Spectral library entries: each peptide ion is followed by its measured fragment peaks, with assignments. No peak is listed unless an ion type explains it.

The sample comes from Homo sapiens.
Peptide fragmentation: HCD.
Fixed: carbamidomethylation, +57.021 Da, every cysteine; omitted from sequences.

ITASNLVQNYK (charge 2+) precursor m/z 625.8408
129.102, 71 "y1-H2O"; 130.086, 32 "y1-NH3"; 136.076, 25 "imm. Y";
145.097, 96 "internal-TA-CO"; 147.113, 104 "y1"; 173.092, 119 "internal-TA";
187.144, 587 "a2"; 197.129, 505 "b2-H2O"; 200.140, 33 "internal-NL-CO";
202.082, 59 "internal-SN"; 215.139, 440 "b2"; 228.134, 34 "internal-NL";
268.166, 278 "b3-H2O"; 273.120, 64 "internal-ASN"; 310.176, 139 "y2";
315.167, 78 "internal-SNL"; 386.203, 66 "internal-ASNL"; 407.191, 61 "y3-NH3";
424.218, 305 "y3"; 469.241, 70 "b5-H2O"; 470.226, 58 "b5-NH3";
487.248, 61 "b5"; 534.265, 120 "y4-H2O"; 535.252, 246 "y4-NH3";
552.277, 332 "y4"; 560.293, 66 "y10-H2O++"; 583.306, 34 "b6-NH3";
600.331, 31 "b6"; 616.837, 25 "precursor-H2O++"; 651.345, 721 "y5";
764.430, 292 "y6"; 878.474, 309 "y7"; 948.476, 71 "y8-NH3";
965.504, 575 "y8"; 1018.538, 58 "y9-H2O"; 1019.520, 68 "y9-NH3";
1036.541, 999 "y9"; 1120.561, 30 "y10-NH3"; 1137.587, 420 "y10"
Confidence: 0.99

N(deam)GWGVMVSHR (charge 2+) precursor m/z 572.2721
88.040, 41 "a1"; 104.053, 43 "imm. M"; 110.071, 194 "imm. H";
159.091, 999 "imm. W"; 173.056, 37 "b2"; 175.119, 183 "y1";
244.108, 125 "internal-GW"; 312.177, 46 "y2"; 331.140, 53 "a3";
359.133, 67 "b3"; 388.161, 91 "a4"; 393.210, 80 "y7++";
398.145, 53 "b4-H2O"; 399.210, 225 "y3"; 416.156, 191 "b4";
477.734, 125 "y8-NH3++"; 486.250, 73 "y8++"; 487.228, 106 "a5";
498.278, 244 "y4"; 514.760, 44 "y9++"; 515.225, 72 "b5";
563.265, 52 "precursor-H2O++"; 629.318, 639 "y5"; 728.387, 193 "y6";
768.384, 36 "y7-NH3"; 785.407, 760 "y7"
Confidence: 0.99

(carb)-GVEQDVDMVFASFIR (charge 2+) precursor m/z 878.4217
172.108, 140 "a2"; 175.119, 292 "y1"; 200.103, 598 "b2";
201.123, 137 "internal-VE-CO"; 229.118, 162 "internal-VE"; 240.098, 297 "internal-EQ-H2O";
244.092, 170 "internal-QD"; 258.108, 272 "internal-EQ"; 288.203, 106 "y2";
329.145, 469 "b3"; 343.160, 97 "internal-QDV"; 355.125, 254 "internal-EQD-H2O";
357.177, 88 "internal-VEQ"; 373.135, 248 "internal-EQD"; 435.271, 226 "y3";
457.205, 117 "b4"; 458.188, 122 "internal-QDVD"; 472.203, 133 "internal-VEQD";
522.304, 406 "y4"; 572.230, 382 "b5"; 593.342, 386 "y5";
671.298, 221 "b6"; 740.409, 879 "y6"; 786.325, 181 "b7";
839.478, 438 "y7"; 970.520, 447 "y8"; 1085.545, 999 "y9";
1184.614, 399 "y10"; 1299.643, 500 "y11"; 1410.685, 103 "y12-NH3";
1427.701, 235 "y12"; 1556.749, 56 "y13"
Confidence: 0.99